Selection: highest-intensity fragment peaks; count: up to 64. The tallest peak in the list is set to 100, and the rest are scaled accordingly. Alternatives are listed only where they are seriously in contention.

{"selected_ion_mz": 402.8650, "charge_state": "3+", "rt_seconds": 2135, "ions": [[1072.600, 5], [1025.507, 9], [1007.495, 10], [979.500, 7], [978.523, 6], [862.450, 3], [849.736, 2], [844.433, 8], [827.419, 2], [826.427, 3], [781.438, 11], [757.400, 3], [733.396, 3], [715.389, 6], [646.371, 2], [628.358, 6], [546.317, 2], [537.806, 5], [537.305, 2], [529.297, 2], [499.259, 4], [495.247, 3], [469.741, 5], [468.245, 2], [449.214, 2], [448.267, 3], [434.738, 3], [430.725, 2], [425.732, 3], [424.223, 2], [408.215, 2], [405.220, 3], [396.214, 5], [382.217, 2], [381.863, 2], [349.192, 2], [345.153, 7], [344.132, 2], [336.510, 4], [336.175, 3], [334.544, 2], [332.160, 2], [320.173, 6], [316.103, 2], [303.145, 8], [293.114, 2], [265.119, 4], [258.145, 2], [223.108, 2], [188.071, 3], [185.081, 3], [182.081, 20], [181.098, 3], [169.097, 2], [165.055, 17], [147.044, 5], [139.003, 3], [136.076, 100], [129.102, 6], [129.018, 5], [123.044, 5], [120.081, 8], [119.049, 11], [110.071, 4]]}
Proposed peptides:
- YRKPTYESY (secure, 99%)
Chemical formula: C56H79N13O17
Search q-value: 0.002
Measured neutral mass: 1205.573 Da
Order taken from the database: Y1-R2, P4-T5
Assignments: imm. Y = 136.076, y1 = 182.081, internal TY = 265.119, internal YE = 293.114, b2-NH3 = 303.145, b2 = 320.173, b6-H2O^2+ = 396.214, b6^2+ = 405.220, b3 = 448.267, b7^2+ = 469.741, b5-H2O = 628.358, b5 = 646.371, b8-H2O = 1007.495, b8 = 1025.507

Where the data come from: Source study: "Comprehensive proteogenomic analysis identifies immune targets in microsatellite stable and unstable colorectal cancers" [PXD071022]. Taxon: Homo sapiens. Experimental condition: material: primary tumor tissue (colon); clinical group: colorectal adenocarcinoma; extract: HLA class I peptides (W6/32 immunoprecipitation). Enzyme field: none; sample not digested. Acquisition instrument: Orbitrap Ascend.